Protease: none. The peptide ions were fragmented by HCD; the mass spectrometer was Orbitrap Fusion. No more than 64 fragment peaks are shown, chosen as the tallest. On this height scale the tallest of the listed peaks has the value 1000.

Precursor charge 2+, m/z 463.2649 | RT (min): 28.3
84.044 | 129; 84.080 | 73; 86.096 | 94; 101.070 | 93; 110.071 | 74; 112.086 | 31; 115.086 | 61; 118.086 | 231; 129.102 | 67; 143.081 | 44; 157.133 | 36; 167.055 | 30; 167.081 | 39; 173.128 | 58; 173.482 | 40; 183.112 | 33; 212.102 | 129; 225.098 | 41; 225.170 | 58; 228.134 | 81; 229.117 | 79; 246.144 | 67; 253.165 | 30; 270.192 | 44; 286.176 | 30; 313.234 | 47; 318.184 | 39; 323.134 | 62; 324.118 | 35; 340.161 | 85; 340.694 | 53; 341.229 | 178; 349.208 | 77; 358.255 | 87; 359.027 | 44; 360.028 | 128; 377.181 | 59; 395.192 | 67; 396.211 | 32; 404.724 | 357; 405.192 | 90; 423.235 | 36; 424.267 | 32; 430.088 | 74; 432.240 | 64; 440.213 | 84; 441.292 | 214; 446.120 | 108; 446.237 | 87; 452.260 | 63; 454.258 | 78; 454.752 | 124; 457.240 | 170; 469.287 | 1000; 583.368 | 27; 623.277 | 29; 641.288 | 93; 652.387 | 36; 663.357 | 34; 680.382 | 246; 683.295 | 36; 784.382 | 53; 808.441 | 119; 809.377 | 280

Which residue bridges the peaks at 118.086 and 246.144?
A residue mass of 128.059, that of glutamine (Q), matches the observed gap of 128.058.

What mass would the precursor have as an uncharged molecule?
924.515 Da, which is the difference m/z − 1.00728 multiplied by 2.

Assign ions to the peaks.
y1 +V at 118.086, y2 +Q at 246.144, y4 +PN at 457.240, b2 +RL at 270.192, b3 +A at 341.229, b4 +Q at 469.287, b6 +PN at 680.382, b6^2 at 340.694, b7 +Q at 808.441, b7^2 at 404.724, y2-H2O at 228.134, y2-NH3 at 229.117, y4-NH3 at 440.213, b2-NH3 at 253.165, b4-NH3 at 452.260, b6-NH3 at 663.357, b7-NH3^2 at 396.211, a3 at 313.234, a4 at 441.292, a6 at 652.387, p-H2O^2 at 454.258, p-NH3^2 at 454.752, internal-PN at 212.102, internal-QPN at 340.161, immonium Q-NH3 at 84.044, immonium L/I at 86.096, immonium Q at 101.070, immonium R-NH3 at 112.086

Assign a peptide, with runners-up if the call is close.
RLAQPNQV, probability 0.99

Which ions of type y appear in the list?
y1, y2 and y4.

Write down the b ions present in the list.
b2, b3, b4, b6 and b7.

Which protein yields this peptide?
Caprin-1 (CAPRIN1, Q14444), residues 416 to 423.

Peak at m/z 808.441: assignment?
The signal at m/z 808.441 is annotated b7: the first 7 residues (RLAQPNQ), charge 1+.